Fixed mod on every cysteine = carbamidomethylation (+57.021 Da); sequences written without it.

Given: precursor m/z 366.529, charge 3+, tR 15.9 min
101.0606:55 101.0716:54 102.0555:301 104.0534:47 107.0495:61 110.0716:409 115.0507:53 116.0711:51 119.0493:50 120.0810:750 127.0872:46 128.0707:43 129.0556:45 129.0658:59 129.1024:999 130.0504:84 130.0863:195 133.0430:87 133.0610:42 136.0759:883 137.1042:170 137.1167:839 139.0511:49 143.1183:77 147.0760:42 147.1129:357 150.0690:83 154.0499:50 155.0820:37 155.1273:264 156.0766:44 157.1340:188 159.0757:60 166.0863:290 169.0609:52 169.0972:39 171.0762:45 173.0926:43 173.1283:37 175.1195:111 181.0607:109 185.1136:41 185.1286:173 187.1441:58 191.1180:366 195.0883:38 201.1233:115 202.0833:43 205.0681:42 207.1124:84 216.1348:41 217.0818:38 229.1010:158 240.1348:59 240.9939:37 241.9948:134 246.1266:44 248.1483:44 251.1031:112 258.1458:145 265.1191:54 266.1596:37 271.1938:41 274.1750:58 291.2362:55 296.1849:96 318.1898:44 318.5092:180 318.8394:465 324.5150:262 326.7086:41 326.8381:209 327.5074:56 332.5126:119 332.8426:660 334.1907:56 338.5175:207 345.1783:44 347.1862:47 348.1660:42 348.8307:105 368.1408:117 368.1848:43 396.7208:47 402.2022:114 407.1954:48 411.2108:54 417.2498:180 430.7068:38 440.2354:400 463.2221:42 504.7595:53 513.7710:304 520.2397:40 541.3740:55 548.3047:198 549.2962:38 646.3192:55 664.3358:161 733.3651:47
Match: AFSKEKMEK (0.99)
PTMs: none; Explained intensity: 31%; Cleavages seen: 6 of 8; Protein match: Caveolae-associated protein 1 (CAVIN1, Q6NZI2); Position in protein: 235-243; Species: Homo sapiens; Residues whose order the peaks leave open: E5-K6, M7-E8
Peaks accounted for: imm(E) at 102.0555 | imm(M) at 104.0534 | imm(F) at 120.0810 | y1-H2O+ at 129.1024 | y1-NH3+ at 130.0863 | y1+ at 147.1129 | a2+ at 191.1180 | y2-H2O+ at 258.1458 | internal SKE at 345.1783 | y6++ at 396.7208 | y3+ at 407.1954 | y7++ at 440.2354 | y8-H2O++ at 504.7595 | y8++ at 513.7710 | y5-H2O+ at 646.3192 | y5+ at 664.3358

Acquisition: This sample is of Homo sapiens origin. Sample details: material: prostate tissue, FFPE radical prostatectomy; extract: whole cell protein extract, FASP digest; method: super-SILAC spike-in, SAX fractionation, Q Exactive. Enzyme used for proteolysis: trypsin. Acquired with HCD fragmentation.